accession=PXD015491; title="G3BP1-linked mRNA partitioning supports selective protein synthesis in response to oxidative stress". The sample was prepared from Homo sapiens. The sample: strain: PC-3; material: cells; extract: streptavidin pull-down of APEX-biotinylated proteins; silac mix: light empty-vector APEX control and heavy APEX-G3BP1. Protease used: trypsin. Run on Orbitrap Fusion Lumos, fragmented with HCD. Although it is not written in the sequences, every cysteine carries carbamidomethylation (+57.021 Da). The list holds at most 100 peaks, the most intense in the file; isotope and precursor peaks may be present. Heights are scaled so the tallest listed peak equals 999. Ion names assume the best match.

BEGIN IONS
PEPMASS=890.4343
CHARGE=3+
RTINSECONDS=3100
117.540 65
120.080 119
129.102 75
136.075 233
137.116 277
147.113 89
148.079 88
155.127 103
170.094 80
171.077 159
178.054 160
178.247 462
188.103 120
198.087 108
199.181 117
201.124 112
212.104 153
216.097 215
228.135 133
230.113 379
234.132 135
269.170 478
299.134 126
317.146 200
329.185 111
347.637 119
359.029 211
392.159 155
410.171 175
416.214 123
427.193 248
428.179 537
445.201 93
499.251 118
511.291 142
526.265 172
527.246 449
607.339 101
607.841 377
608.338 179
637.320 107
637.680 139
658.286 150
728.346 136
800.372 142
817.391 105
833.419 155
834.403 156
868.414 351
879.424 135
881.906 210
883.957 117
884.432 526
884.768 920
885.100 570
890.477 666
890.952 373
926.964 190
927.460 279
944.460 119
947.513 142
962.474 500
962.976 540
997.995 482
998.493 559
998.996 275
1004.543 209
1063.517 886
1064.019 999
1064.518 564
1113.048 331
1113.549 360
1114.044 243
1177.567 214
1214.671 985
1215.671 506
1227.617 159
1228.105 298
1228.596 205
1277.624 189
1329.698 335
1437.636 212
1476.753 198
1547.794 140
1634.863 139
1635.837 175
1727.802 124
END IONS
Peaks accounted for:
120.080  F immonium
137.116  y1-H2O
155.127  y1
188.103  a2
198.087  b2-H2O
212.104  int TQ-H2O
216.097  b2
228.135  int QV
230.113  int TQ
269.170  y2
299.134  b3-H2O
317.146  b3
416.214  int STQV
427.193  b4-H2O
428.179  b4-NH3
445.201  b4
511.291  y4
526.265  b5-H2O
527.246  b5-NH3
607.841  y10²⁺
608.338  y10²⁺ 13C
658.286  b6-NH3
728.346  b7-H2O
800.372  b8-NH3
817.391  b8
868.414  y7
884.432  precursor-H2O³⁺
884.768  precursor-H2O³⁺ 13C
885.100  precursor-H2O³⁺ 13C2
926.964  y16²⁺
927.460  y16²⁺ 13C
962.474  y17²⁺
962.976  y17²⁺ 13C
997.995  y18²⁺
998.493  y18²⁺ 13C
998.996  y18²⁺ 13C2
1004.543  y8
1063.517  y19²⁺
1064.019  y19²⁺ 13C
1064.518  y19²⁺ 13C2
1113.048  y20²⁺
1113.549  y20²⁺ 13C
1114.044  y20²⁺ 13C2
1214.671  y10
1215.671  y10 13C
1227.617  y22²⁺
1329.698  y11
1437.636  b14-H2O
1476.753  y12
1547.794  y13
1634.863  y14
Ranking: {"QSTQVMAASMSAFDPLK(+8.01)NQDEINK(+8.01)": "99%"}
Formula: C99[13C]12H181N27[15N]4O40S2
Mass error: +0.1 ppm
Share of listed intensity explained: 73%
Backbone bonds with an ion: 17 of 23
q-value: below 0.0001